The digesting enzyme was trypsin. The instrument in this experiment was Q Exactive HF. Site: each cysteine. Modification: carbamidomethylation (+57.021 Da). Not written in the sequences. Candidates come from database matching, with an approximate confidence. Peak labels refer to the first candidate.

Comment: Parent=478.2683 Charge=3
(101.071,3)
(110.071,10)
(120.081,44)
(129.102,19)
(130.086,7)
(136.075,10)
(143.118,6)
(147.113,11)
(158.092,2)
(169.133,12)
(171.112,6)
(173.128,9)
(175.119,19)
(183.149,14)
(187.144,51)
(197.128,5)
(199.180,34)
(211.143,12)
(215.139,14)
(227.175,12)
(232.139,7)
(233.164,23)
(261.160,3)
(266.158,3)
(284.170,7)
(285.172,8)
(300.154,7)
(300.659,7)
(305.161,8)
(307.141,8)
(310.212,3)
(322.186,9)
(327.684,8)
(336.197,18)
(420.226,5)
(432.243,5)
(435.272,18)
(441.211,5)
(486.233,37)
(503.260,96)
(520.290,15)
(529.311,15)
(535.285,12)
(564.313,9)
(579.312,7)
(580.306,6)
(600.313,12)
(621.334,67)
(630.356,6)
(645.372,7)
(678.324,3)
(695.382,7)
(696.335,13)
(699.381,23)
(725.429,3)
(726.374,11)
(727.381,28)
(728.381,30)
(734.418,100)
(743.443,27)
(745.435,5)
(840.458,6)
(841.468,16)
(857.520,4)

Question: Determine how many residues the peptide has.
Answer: Number of residues: 12.

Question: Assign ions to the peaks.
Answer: {"imm(F)": 120.081, "imm(Y)": 136.075, "LG-CO internal": 143.118, "y1-NH3+": 158.092, "PV-CO internal": 169.133, "LG internal": 171.112, "y1+": 175.119, "PV internal": 197.128, "IF-CO internal": 233.164, "IF internal": 261.160, "LGE internal": 300.154, "b5++": 300.659, "y2-NH3+": 305.161, "PVL internal": 310.212, "y2+": 322.186, "y3+": 435.272, "b4-NH3+": 486.233, "b4+": 503.260, "y4+": 564.313, "b5+": 600.313, "y5+": 621.334, "b6+": 699.381, "y6+": 734.418}

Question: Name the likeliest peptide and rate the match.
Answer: KPYNPVLGEIFR, 0.99

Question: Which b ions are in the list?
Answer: b4, b5 and b6.

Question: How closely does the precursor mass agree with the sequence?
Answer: Error -3.0 ppm vs. calculated m/z 478.2698.